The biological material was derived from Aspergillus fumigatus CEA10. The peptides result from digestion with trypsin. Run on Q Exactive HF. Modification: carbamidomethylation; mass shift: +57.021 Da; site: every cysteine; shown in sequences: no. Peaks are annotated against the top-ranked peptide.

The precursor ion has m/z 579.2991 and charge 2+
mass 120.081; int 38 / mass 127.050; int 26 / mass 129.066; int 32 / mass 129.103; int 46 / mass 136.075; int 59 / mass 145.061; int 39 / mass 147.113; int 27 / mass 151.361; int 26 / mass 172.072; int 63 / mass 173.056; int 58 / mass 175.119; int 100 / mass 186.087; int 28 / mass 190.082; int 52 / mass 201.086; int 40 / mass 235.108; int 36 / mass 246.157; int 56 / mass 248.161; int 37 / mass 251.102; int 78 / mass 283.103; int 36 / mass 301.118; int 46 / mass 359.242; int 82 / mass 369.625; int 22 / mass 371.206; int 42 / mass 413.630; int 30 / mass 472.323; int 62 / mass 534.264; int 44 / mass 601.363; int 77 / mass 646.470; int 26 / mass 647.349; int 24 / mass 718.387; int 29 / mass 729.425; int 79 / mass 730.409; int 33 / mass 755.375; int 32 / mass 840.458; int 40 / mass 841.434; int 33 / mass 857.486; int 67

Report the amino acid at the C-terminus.
The residue is arginine (R).

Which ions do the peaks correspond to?
175.119 is y(1) +R; 246.157 is y(2) +A; 359.242 is y(3) +L; 472.323 is y(4) +I; 601.363 is y(5) +E; 729.425 is y(6) +Q; 857.486 is y(7) +Q; 173.056 is b(2) +DG; 301.118 is b(3) +Q; 840.458 is y(7)-NH3; 283.103 is b(3)-H2O; 145.061 is a(2); 186.087 is int(GQ)

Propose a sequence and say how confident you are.
DGQQQEILAR
Certainty: secure, 99%

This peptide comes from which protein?
Plasma membrane ATPase (KXV57_006029, A0A8H4IC35), residues 212 to 221.

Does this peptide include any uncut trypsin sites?
Missed sites: 0.

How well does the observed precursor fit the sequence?
m/z calculated: 579.2991. Resulting error: 0.0 ppm.

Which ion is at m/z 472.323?
The ion y(4) gives the peak at m/z 472.323; it corresponds to the last 4 residues (ILAR), charge 1+.